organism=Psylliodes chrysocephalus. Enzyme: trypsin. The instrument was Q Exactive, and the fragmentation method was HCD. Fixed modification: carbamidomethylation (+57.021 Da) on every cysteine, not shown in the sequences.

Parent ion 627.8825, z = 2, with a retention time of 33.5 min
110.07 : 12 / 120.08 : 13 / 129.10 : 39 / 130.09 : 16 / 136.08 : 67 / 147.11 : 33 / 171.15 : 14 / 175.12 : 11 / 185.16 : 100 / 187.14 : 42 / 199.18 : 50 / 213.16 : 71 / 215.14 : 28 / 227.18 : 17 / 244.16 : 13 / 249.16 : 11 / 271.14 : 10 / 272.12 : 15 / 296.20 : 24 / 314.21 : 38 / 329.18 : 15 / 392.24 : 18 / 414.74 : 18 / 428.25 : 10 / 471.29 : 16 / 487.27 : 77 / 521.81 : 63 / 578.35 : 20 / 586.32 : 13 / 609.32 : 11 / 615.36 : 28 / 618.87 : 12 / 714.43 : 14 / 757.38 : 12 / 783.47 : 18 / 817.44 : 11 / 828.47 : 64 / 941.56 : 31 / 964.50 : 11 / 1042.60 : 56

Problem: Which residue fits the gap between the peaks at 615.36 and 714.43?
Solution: The difference is 99.07, which corresponds to valine (V), residue mass 99.07.

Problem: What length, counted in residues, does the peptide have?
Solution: Length: 11 residues.

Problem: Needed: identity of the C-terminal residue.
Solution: K (lysine).

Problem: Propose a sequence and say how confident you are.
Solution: VLTINVKPGWK (confident)

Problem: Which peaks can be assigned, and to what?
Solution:
- 129.10: y1-H2O
- 130.09: y1-NH3
- 147.11: y1
- 185.16: a2
- 187.14: internal LT-CO
- 213.16: b2
- 215.14: internal LT
- 296.20: b3-H2O
- 314.21: b3
- 329.18: internal TIN
- 414.74: y7++
- 428.25: internal TINV
- 471.29: y8++
- 487.27: y4
- 521.81: y9++
- 578.35: y10++
- 615.36: y5
- 618.87: parent-H2O++
- 714.43: y6
- 828.47: y7
- 941.56: y8
- 1042.60: y9

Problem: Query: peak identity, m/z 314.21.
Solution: m/z 314.21 is due to b3, that is, the first 3 residues (VLT), charge 1+.

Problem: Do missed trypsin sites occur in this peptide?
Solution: None.

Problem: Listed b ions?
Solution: b2 and b3.

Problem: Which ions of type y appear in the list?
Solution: y1, y4, y5, y6, y7, y8, y9 and y10.